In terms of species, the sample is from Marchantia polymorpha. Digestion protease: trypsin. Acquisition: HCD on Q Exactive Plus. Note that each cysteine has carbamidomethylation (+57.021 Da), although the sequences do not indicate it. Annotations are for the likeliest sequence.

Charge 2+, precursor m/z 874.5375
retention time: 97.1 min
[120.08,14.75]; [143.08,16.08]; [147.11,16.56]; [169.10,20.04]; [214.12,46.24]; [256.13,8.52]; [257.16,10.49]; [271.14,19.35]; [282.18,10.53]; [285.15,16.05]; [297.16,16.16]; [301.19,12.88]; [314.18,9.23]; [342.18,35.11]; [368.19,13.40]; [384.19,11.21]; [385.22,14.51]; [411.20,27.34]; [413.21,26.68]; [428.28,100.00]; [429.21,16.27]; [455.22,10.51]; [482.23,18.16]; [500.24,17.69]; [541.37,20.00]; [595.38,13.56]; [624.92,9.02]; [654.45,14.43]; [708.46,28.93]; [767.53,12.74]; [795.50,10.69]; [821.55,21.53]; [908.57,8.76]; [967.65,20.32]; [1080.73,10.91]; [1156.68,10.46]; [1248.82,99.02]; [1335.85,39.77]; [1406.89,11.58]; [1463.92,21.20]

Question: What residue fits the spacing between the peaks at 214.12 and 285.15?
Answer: The observed gap, 71.03, agrees with the residue mass of alanine (A), 71.04.

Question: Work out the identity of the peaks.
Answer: 147.11 y1, 428.28 y4, 541.37 y5, 654.45 y6, 767.53 y7, 967.65 y9, 1080.73 y10, 1248.82 y12, 624.92 y12++, 1335.85 y13, 1406.89 y14, 1463.92 y15, 143.08 b2, 214.12 b3, 285.15 b4, 342.18 b5, 413.21 b6, 500.24 b7, 482.23 b7-H2O, 257.16 a4, 314.18 a5, 385.22 a6, 169.10 internal PA, 256.13 internal ASP, 271.14 internal AAAG, 282.18 internal PAL, 595.38 internal PALSLL

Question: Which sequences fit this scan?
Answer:
1) AAAAGASPALSLLLIPALK | 0.99

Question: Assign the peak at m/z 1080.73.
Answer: m/z: 1080.73 | Ion: y10 | Description: the last 10 residues (LSLLLIPALK), charge 1+

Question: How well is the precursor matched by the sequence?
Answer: The m/z should be 874.5377 in theory, so the error is -0.2 ppm.

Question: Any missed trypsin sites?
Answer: No missed sites.